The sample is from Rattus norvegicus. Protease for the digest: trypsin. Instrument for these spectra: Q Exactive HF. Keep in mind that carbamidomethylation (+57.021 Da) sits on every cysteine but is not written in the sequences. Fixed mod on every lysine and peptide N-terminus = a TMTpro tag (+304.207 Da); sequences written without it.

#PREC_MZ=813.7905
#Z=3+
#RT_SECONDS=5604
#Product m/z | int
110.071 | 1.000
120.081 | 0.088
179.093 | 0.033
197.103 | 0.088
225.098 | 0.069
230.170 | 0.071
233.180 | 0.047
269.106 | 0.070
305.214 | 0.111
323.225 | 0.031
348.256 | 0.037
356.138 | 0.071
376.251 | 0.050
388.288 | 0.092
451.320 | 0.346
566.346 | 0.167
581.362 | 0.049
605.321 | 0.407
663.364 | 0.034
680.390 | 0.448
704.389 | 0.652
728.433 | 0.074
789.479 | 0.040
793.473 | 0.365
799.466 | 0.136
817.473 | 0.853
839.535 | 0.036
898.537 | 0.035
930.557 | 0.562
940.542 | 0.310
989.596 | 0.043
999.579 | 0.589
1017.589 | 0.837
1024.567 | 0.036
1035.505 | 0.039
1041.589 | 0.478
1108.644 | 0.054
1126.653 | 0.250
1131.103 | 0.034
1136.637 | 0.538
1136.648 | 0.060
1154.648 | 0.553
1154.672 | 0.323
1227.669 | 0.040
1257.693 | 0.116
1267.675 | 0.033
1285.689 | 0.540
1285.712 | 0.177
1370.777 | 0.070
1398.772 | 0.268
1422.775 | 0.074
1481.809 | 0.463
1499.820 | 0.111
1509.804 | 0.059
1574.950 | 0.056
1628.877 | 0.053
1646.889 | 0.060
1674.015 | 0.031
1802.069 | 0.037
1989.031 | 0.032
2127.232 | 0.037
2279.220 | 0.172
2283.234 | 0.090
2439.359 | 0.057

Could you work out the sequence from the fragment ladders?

With m/z 813.7905 and charge 3+, the precursor has a neutral mass of 2438.350 Da.

y series | from C-terminus | start H2O + H+ (19.018):
y1 451.320: +432.302 = K(+304.21)
y2 566.346: +115.026 = D
y3 680.390: +114.044 = N
y4 793.473: +113.083 = L/I
y5 940.542: +147.069 = F
y6 1041.589: +101.047 = T
y7 1154.672: +113.083 = L/I
y8 1285.712: +131.040 = M
y9 1422.775: +137.063 = H
y10 1509.804: +87.029 = S
From the final y ion to the whole peptide (MH+): 929.55 = a gap (residues unknown)

The b series goes from the N-terminus, and its starting value is a proton (1.007):
b1 376.251: +375.244 = A with the terminal +304.21
b3 605.321: +229.070 = a mass that would fit D + N
b4 704.389: +99.068 = V
b5 817.473: +113.084 = L/I
b6 930.557: +113.084 = L/I
b7 1017.589: +87.032 = S
b8 1154.648: +137.059 = H
b9 1285.689: +131.041 = M
b10 1398.772: +113.083 = L/I
b11 1499.820: +101.048 = T
b12 1646.889: +147.069 = F
b 1989.031: +342.142 = a gap (residues unknown)
From the end of the b ladder to the whole peptide (MH+, less water): 432.32 = K(+304.21)

Sequence with mass gaps: A<229.070>VLLSHMLTFLNDK. Read L as L or I.

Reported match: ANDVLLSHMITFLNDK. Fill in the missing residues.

229.070 Da is ND, whose residues add up to 229.070.
Calculated mass 2438.349 Da; observed 2438.350 Da.

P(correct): 99%
What each peak is: {"y1 +K": 451.320, "y2 +D": 566.346, "y3 +N": 680.390, "y4 +L": 793.473, "y5 +F": 940.542, "y6 +T": 1041.589, "y7 +I": 1154.672, "y8 +M": 1285.712, "y9 +H": 1422.775, "y10 +S": 1509.804, "b1 +A": 376.251, "b3 +ND": 605.321, "b4 +V": 704.389, "b5 +L": 817.473, "b6 +L": 930.557, "b7 +S": 1017.589, "b8 +H": 1154.648, "b9 +M": 1285.689, "b10 +I": 1398.772, "b11 +T": 1499.820, "b12 +F": 1646.889, "b15 +LND": 1989.031, "y3-17": 663.364, "y6-17": 1024.567, "b5-18": 799.466, "b7-18": 999.579, "b8-18": 1136.637, "b9-18": 1267.675, "b11-18": 1481.809, "b12-18": 1628.877, "a1": 348.256, "a5": 789.479, "a7": 989.596, "a8": 1126.653, "a9": 1257.693, "a10": 1370.777, "prec": 2439.359, "int(SH-28)": 197.103, "int(SH)": 225.098, "int(HM)": 269.106, "int(SHM)": 356.138, "immonium H": 110.071, "immonium F": 120.081, "tag ion": 305.214}